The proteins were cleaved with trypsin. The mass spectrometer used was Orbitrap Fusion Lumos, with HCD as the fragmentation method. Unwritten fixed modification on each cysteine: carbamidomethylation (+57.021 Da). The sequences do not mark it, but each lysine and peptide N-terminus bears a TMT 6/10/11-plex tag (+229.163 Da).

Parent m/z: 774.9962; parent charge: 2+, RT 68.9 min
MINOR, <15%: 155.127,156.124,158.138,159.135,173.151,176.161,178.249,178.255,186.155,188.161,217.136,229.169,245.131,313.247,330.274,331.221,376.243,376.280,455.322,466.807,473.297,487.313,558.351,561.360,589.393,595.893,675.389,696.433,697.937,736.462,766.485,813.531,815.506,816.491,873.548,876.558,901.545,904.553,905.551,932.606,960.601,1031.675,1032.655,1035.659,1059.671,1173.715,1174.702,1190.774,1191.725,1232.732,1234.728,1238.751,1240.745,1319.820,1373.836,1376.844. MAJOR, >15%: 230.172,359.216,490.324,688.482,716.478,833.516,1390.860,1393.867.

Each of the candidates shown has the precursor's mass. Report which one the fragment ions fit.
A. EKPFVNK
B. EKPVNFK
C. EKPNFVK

Option: A; peptide: EKPFVNK.

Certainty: secure
What each peak is:
  376.280 y1 +K
  490.324 y2 +N
  589.393 y3 +V
  736.462 y4 +F
  833.516 y5 +P
  1190.774 y6 +K
  595.893 y6++
  359.216 b1 +E
  716.478 b2 +K
  813.531 b3 +P
  960.601 b4 +F
  1059.671 b5 +V
  1173.715 b6 +N
  473.297 y2-NH3
  816.491 y5-NH3
  331.221 a1
  688.482 a2
  932.606 a4
  1031.675 a5
  766.485 p-NH3++
  217.136 internal-PF-CO
  245.131 internal-PF
  455.322 internal-KP
  230.172 tag ion